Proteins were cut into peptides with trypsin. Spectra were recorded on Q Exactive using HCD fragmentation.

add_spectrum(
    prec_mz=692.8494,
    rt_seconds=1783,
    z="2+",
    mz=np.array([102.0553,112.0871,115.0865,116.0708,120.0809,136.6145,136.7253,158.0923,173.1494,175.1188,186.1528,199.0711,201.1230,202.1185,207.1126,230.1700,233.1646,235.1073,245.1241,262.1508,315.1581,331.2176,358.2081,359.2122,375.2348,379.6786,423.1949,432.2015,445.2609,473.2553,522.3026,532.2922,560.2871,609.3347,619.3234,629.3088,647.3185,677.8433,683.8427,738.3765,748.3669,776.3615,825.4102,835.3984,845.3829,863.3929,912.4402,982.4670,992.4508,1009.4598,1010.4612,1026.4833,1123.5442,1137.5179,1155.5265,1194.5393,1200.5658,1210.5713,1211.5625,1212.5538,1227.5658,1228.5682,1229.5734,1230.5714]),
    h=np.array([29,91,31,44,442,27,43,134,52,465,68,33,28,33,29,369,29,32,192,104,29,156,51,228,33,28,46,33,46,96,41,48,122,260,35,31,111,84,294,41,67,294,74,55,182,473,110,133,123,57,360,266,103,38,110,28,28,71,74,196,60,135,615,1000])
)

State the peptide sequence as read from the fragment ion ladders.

The neutral mass is 1383.684 Da for the 2+ precursor at m/z 692.8494.

y-ion ladder, read starting at the C-terminus, from H2O plus a proton (19.018):
y1 175.1188: +156.1010 = R
y2 262.1508: +87.0320 = S
y3 375.2348: +113.0840 = L/I
y4 522.3026: +147.0678 = F
y5 609.3347: +87.0321 = S
y6 738.3765: +129.0418 = E
y7 825.4102: +87.0337 = S
y8 912.4402: +87.0300 = S
y9 1026.4833: +114.0431 = N
From: last y ion; to: whole peptide (MH+); difference: 358.21 = E with the terminal +229.16

b series from the N-terminal end, starting value H+ (1.007):
b1 359.2122: +358.2049 = E with the terminal +229.16
b2 473.2553: +114.0431 = N
b3 560.2871: +87.0318 = S
b4 647.3185: +87.0314 = S
b5 776.3615: +129.0430 = E
b6 863.3929: +87.0314 = S
b7 1010.4612: +147.0683 = F
b8 1123.5442: +113.0830 = L/I
b9 1210.5713: +87.0271 = S
Subtracting water and the last b ion from MH+: 156.11 = R

(tmt)-ENSSESFISR matches; calculated mass 1383.683 Da. The ladders do not distinguish L from I.

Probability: 99%
Annotation:
175.1188	y1
262.1508	y2
375.2348	y3
522.3026	y4
609.3347	y5
738.3765	y6
825.4102	y7
912.4402	y8
1026.4833	y9
359.2122	b1
473.2553	b2
560.2871	b3
647.3185	b4
776.3615	b5
863.3929	b6
1010.4612	b7
1123.5442	b8
1210.5713	b9
158.0923	y1-NH3
245.1241	y2-NH3
358.2081	y3-NH3
1009.4598	y9-NH3
629.3088	b4-H2O
845.3829	b6-H2O
992.4508	b7-H2O
331.2176	a1
445.2609	a2
532.2922	a3
619.3234	a4
748.3669	a5
835.3984	a6
982.4670	a7
683.8427	p-H2O 2+
201.1230	internal IS
207.1126	internal SF-CO
235.1073	internal SF
102.0553	imm. E
112.0871	imm. R-NH3
120.0809	imm. F
230.1700	intact tag